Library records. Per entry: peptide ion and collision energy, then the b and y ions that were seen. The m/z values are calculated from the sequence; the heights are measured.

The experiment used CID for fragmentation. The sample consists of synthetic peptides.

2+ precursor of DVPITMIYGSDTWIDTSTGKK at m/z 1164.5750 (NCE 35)
425.239[3] = b4 / 433.277[2] = y4 / 520.309[3] = y5 / 526.287[2] = b5 / 621.357[16] = y6 / 626.314[2] = y11^2 / 657.328[4] = b6 / 669.830[1] = y12^2 /
736.384[11] = y7 / 770.412[9] = b7 / 779.873[3] = y14^2 / 836.415[2] = y15^2 / 849.468[13] = y8 / 901.935[4] = y16^2 / 933.475[11] = b8 / 952.459[17] = y17^2 /
990.496[7] = b9 / 1009.001[3] = y18^2 / 1035.547[11] = y9 / 1057.527[100] = y19^2 / 1077.529[7] = b10 / 1091.522[8] = b20^2 / 1107.062[29] = y20^2 / 1136.595[29] = y10 /
1192.555[2] = b11 / 1251.622[12] = y11 / 1293.603[5] = b12 / 1338.654[15] = y12 / 1395.675[47] = y13 / 1479.682[4] = b13 / 1558.738[49] = y14 / 1592.766[3] = b14 /
1671.822[18] = y15 / 1707.793[3] = b15 / 1802.863[7] = y16 / 1903.911[5] = y17

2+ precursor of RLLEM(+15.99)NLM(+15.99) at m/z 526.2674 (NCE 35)
166.053[24] = y1 / 270.192[3] = b2 / 279.137[14] = y2 / 383.277[24] = b3 / 387.202[7] = b6^2 / 393.180[10] = y3 / 443.744[24] = b7^2 / 512.319[21] = b4 /
540.216[10] = y4 / 659.354[17] = b5 / 669.258[10] = y5 / 773.397[24] = b6 / 782.342[3] = y6 / 886.482[100] = b7 / 895.426[14] = y7

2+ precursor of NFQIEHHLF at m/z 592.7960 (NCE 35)
262.119[9] = b2 / 277.148[1] = y4^2 / 279.170[9] = y2 / 341.669[2] = y5^2 / 390.177[25] = b3 / 398.211[2] = y6^2 / 416.229[13] = y3 / 453.714[58] = b7^2 /
462.240[15] = y7^2 / 503.261[12] = b4 / 510.257[100] = b8^2 / 535.775[34] = y8^2 / 553.288[19] = y4 / 632.304[4] = b5 / 682.331[19] = y5 / 769.363[9] = b6 /
795.415[35] = y6 / 906.422[54] = b7 / 923.473[21] = y7 / 1019.506[4] = b8

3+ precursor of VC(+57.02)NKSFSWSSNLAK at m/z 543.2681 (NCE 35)
218.150[5] = y2 / 251.626[4] = b4^2 / 260.106[20] = b2 / 266.658[1] = y5^2 / 295.142[1] = b5^2 / 310.174[8] = y6^2 / 331.234[9] = y3 / 368.676[4] = b6^2 /
374.149[4] = b3 / 403.214[26] = y7^2 / 412.192[9] = b7^2 / 445.277[13] = y4 / 446.730[10] = y8^2 / 502.244[23] = b4 / 505.232[28] = b8^2 / 520.264[12] = y9^2 /
532.309[44] = y5 / 563.780[3] = y10^2 / 589.276[7] = b5 / 592.264[3] = b10^2 / 619.341[86] = y6 / 627.828[8] = y11^2 / 649.285[6] = b11^2 / 684.849[100] = y12^2 /
705.827[21] = b12^2 / 736.345[14] = b6 / 741.346[15] = b13^2 / 764.864[67] = y13^2 / 805.420[26] = y7 / 823.377[17] = b7 / 892.452[12] = y8 / 1009.456[4] = b8 /
1039.521[1] = y9 / 1126.553[3] = y10

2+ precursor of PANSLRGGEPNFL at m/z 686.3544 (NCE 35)
279.170[3] = y2 / 283.140[3] = b3 / 370.172[1] = b4 / 441.725[2] = b9^2 / 483.256[1] = b5 / 490.266[51] = y4 / 547.273[42] = b11^2 / 602.309[5] = y11^2 /
619.309[2] = y5 / 620.807[77] = b12^2 / 637.828[1] = y12^2 / 639.357[12] = b6 / 676.330[2] = y6 / 696.379[2] = b7 / 733.352[3] = y7 / 753.400[7] = b8 /
882.443[100] = b9 / 889.453[9] = y8 / 979.496[2] = b10 / 1002.537[4] = y9 / 1089.569[4] = y10 / 1093.538[10] = b11 / 1203.612[6] = y11

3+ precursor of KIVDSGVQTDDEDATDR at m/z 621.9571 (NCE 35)
242.186[10] = b2 / 272.160[2] = b5^2 / 289.132[2] = y5^2 / 290.146[13] = y2 / 341.255[26] = b3 / 350.205[12] = b7^2 / 353.654[5] = y6^2 / 391.194[43] = y3 /
411.167[8] = y7^2 / 414.235[20] = b8^2 / 456.282[31] = b4 / 462.231[47] = y4 / 464.759[35] = b9^2 / 468.681[9] = y8^2 / 519.205[59] = y9^2 / 522.272[55] = b10^2 /
543.314[18] = b5 / 577.258[100] = y5 / 579.786[37] = b11^2 / 583.234[51] = y10^2 / 600.335[85] = b6 / 632.768[2] = y11^2 / 644.307[45] = b12^2 / 661.279[7] = y12^2 /
699.404[77] = b7 / 701.820[39] = b13^2 / 704.795[10] = y13^2 / 706.300[40] = y6 / 737.339[30] = b14^2 / 762.308[35] = y14^2 / 787.863[11] = b15^2 / 811.842[26] = y15^2 /
821.327[62] = y7 / 827.462[51] = b8 / 845.376[14] = b16^2 / 868.384[4] = y16^2 / 928.510[13] = b9 / 936.354[35] = y8 / 1037.402[49] = y9 / 1043.537[9] = b10 /
1158.564[3] = b11 / 1165.460[1] = y10

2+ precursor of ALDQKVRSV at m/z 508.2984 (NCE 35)
185.128[13] = b2 / 205.118[2] = y2 / 294.695[2] = y5^2 / 300.155[18] = b3 / 358.724[48] = y6^2 / 361.219[45] = y3 / 406.243[30] = b7^2 / 416.238[100] = y7^2 /
428.214[11] = b4 / 449.759[20] = b8^2 / 460.288[62] = y4 / 472.780[24] = y8^2 / 556.309[7] = b5 / 588.383[35] = y5 / 655.377[17] = b6 / 716.441[28] = y6 /
811.478[2] = b7 / 831.468[32] = y7

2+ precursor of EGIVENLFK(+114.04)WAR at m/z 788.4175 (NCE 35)
246.156[12] = y2 / 300.155[12] = b3 / 399.224[5] = b4 / 432.235[85] = y3 / 467.767[1] = y6^2 / 524.788[5] = y7^2 / 528.266[6] = b5 / 589.309[8] = y8^2 /
638.844[56] = y9^2 / 642.309[4] = b6 / 674.373[63] = y4 / 695.385[7] = y10^2 / 701.362[1] = b11^2 / 723.896[8] = y11^2 / 755.393[11] = b7 / 821.442[100] = y5 /
902.462[9] = b8 / 934.526[28] = y6 / 1048.569[73] = y7 / 1144.600[32] = b9 / 1177.611[64] = y8 / 1276.680[19] = y9 / 1330.679[12] = b10 / 1401.716[18] = b11